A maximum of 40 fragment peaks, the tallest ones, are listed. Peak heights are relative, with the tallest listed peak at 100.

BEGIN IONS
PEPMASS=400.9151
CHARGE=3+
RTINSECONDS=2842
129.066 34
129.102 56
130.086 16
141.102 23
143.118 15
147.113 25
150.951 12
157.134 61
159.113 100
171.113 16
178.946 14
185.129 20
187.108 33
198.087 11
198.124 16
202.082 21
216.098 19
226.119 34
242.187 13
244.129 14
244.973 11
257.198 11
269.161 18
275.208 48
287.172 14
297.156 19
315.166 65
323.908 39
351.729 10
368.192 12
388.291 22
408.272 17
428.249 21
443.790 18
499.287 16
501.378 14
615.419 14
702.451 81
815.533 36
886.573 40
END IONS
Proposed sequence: AGSVALSNLIKK
Est. probability: 99%
PTMs: none; Explained intensity: 88%; Cleavages seen: 10 of 11; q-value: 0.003; Precursor neutral mass: 1199.723 Da; Cleavage: one end was not made by the enzyme; Order taken from the database: A1-G2
Annotation: 147.11 [y1], 275.21 [y2], 388.29 [y3], 501.38 [y4], 615.42 [y5], 702.45 [y6], 351.73 [y6 2+], 815.53 [y7], 408.27 [y7 2+], 886.57 [y8], 443.79 [y8 2+], 129.07 [b2], 216.10 [b3], 315.17 [b4], 499.29 [b6], 129.10 [y1-H2O], 130.09 [y1-NH3], 257.20 [y2-H2O], 198.09 [b3-H2O], 297.16 [b4-H2O], 368.19 [b5-H2O], 287.17 [a4], 143.12 [internal VA-CO], 157.13 [internal AL-CO], 159.11 [internal SV-CO], 171.11 [internal VA], 185.13 [internal AL], 187.11 [internal SV], 202.08 [internal SN], 226.12 [internal GSV-H2O], 242.19 [internal IK], 244.13 [internal GSV], 428.25 [internal LSNL]

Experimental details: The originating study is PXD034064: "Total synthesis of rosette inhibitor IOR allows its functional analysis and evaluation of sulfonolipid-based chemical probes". Proteins were cut into peptides with trypsin.